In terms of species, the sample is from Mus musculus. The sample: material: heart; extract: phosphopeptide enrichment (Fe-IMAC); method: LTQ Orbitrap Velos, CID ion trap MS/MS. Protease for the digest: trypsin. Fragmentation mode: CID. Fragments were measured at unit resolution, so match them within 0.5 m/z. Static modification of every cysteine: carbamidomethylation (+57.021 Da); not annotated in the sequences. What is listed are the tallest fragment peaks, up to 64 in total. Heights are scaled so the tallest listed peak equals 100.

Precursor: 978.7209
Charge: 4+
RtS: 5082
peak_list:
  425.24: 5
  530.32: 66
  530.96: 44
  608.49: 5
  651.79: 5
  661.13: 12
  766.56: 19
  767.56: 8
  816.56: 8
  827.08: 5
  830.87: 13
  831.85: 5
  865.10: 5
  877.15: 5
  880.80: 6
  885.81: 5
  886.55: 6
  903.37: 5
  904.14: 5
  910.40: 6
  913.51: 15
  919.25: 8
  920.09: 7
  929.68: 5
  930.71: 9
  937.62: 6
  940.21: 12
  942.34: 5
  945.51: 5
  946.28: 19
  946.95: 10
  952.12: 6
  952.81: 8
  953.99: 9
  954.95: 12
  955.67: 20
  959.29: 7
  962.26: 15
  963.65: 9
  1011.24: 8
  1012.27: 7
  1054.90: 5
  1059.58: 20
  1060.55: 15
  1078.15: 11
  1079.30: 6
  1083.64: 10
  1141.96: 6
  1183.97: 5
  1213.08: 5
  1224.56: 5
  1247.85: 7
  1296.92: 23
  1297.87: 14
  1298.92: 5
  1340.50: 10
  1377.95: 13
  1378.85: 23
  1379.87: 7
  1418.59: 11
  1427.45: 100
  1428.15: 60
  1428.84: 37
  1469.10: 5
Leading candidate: HHSQPASACGSLSPASQTSPPS(+79.97)PPPPLVPPVPEDLHR (0.75); HHSQPASACGSLSPASQTS(+79.97)PPSPPPPLVPPVPEDLHR (0.15)
Neutral mass: 3910.854 Da
Labelled peaks (first sequence): 1427.45 -> b28++, 530.32 -> y9++, 1296.92 -> y24++, 1059.58 -> y9, 766.56 -> y6, 962.26 -> y18-H3PO4++ or y8, 1060.55 -> y9 isotope, 830.87 -> y15++, 1377.95 -> b27++, 661.13 -> b13++, 1418.59 -> b28-H2O++ or b28-NH3++, 1078.15 -> b22-H3PO4++, 1340.50 -> y25++, 816.56 -> b8 or b24+++, 767.56 -> y6 isotope, 1011.24 -> y18++, 1247.85 -> y24-H3PO4++, 937.62 -> b19-H2O++, 945.51 -> y8-NH3, 1469.10 -> y28++, 425.24 -> y3